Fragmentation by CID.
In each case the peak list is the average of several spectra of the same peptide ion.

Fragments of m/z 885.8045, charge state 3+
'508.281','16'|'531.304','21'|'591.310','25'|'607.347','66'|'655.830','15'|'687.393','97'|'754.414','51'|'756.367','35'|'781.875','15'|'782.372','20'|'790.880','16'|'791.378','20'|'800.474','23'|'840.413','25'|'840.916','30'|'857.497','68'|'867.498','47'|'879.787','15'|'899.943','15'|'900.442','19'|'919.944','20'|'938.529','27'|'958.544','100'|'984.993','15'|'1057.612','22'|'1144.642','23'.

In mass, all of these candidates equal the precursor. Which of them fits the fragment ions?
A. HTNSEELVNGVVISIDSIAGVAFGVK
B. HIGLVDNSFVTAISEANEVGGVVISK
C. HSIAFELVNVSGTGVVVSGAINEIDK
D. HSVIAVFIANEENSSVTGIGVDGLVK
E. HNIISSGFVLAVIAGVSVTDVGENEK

The answer is HSVIAVFIANEENSSVTGIGVDGLVK, option D.

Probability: 0.99
Labelled peaks: 508.281 = b5 | 531.304 = y5 | 591.310 = b11^2 | 607.347 = b6 | 655.830 = b12^2 | 687.393 = y7 | 754.414 = b7 | 756.367 = b14^2 | 790.880 = b15-H2O^2 | 791.378 = b15-NH3^2 | 800.474 = y8 | 840.413 = b16-H2O^2 | 840.916 = b16-H2O^2 iso1 | 857.497 = y9 | 867.498 = b8 | 879.787 = parent-H2O^3 | 899.943 = b17^2 | 900.442 = b17^2 iso1 | 919.944 = b18-NH3^2 | 938.529 = b9 | 958.544 = y10 | 984.993 = b19^2 | 1057.612 = y11 | 1144.642 = y12